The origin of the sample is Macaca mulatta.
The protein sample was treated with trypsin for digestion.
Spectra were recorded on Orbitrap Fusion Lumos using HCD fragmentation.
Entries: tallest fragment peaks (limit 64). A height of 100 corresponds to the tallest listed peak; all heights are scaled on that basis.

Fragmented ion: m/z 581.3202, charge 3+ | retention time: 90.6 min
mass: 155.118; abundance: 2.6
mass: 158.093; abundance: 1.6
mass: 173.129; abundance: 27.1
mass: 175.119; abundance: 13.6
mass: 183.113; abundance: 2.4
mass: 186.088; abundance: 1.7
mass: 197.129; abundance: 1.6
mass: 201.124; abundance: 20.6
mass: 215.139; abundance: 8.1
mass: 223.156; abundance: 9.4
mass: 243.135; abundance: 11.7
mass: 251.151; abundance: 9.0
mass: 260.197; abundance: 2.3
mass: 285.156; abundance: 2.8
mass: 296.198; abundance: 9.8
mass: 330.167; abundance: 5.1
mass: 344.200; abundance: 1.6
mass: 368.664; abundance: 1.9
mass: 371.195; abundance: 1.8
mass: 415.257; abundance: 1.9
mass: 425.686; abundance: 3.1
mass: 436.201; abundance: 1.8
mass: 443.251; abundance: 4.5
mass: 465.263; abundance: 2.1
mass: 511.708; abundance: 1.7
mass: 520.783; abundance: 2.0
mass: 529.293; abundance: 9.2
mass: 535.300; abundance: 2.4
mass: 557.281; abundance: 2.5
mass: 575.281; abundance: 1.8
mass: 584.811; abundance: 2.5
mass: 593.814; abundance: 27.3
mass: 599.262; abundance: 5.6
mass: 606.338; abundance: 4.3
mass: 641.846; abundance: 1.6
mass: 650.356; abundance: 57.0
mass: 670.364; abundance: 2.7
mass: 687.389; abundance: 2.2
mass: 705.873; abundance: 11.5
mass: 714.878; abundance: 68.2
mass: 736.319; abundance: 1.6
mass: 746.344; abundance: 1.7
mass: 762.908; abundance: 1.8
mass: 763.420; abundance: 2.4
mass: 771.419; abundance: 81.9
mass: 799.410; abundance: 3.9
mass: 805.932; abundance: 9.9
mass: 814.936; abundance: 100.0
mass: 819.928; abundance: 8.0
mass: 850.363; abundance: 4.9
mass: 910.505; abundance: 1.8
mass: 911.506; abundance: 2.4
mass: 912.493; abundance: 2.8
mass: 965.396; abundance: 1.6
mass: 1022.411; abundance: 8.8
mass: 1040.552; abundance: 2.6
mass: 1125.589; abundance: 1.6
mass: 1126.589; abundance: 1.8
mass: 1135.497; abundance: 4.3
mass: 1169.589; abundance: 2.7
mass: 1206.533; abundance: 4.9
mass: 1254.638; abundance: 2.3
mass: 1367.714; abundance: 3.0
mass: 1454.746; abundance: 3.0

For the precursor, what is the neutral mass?
1740.939 Da. Working: subtract the proton mass 1.00728 from the m/z, then multiply by 3.

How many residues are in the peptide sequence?
14 residues in total.

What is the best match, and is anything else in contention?
LSLEIEQLELQRDR, probability 99%

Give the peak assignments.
{"y(13)++": 814.936, "y(12)++": 771.419, "y(11)++": 714.878, "y(10)++": 650.356, "y(9)++": 593.814, "a(2)": 173.129, "b(2)": 201.124, "y(1)": 175.119, "internal-LE": 243.135, "y(11)-H2O++": 705.873, "y(13)-H2O++": 805.932, "b(3)-H2O": 296.198, "y(8)++": 529.293, "internal-LE-CO": 215.139, "internal-SLE": 330.167, "b(4)": 443.251, "y(6)-NH3": 799.410, "y(7)-NH3": 912.493, "y(9)-NH3": 1169.589, "y(5)-NH3": 670.364, "y(8)-NH3": 1040.552, "y(9)-H2O++": 584.811, "y(4)-NH3": 557.281, "y(7)-H2O": 911.506, "b(2)-H2O": 183.113, "y(5)": 687.389, "y(7)++": 465.263, "y(8)-NH3++": 520.783, "a(4)": 415.257, "y(12)-NH3++": 762.908, "internal-IEQ": 371.195, "y(5)++": 344.200, "y(1)-NH3": 158.093, "y(10)-NH3++": 641.846}